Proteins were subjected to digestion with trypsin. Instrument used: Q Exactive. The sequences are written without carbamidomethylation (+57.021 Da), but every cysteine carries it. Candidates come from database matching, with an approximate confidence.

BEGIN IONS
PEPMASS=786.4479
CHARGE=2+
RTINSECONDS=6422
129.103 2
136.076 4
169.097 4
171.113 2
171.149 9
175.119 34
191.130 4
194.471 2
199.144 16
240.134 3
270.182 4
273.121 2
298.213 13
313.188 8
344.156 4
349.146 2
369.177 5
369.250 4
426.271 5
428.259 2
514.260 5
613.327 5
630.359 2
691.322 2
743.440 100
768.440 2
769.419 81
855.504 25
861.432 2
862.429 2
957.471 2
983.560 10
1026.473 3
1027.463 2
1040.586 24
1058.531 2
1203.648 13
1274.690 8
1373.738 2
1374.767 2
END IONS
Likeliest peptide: VVVAYGGAPITQQLR
Reliability: 99%
PTMs: none
Molecular formula: C71H118N20O20
Monoisotopic mass: 1570.8831 Da
Mass error: -1.2 ppm
Share of listed intensity explained: 40%
Backbone bonds with an ion: 7 of 14
Observed mass: 1570.881 Da
Assignments: {"y1": 175.119, "y7": 855.504, "y10": 1040.586, "b2": 199.144, "y11": 1203.648, "b3": 298.213, "y9": 983.560, "a2": 171.149, "y12": 1274.690, "immonium Y": 136.076, "int. VVA": 270.182, "b4": 369.250, "y7 2+": 428.259}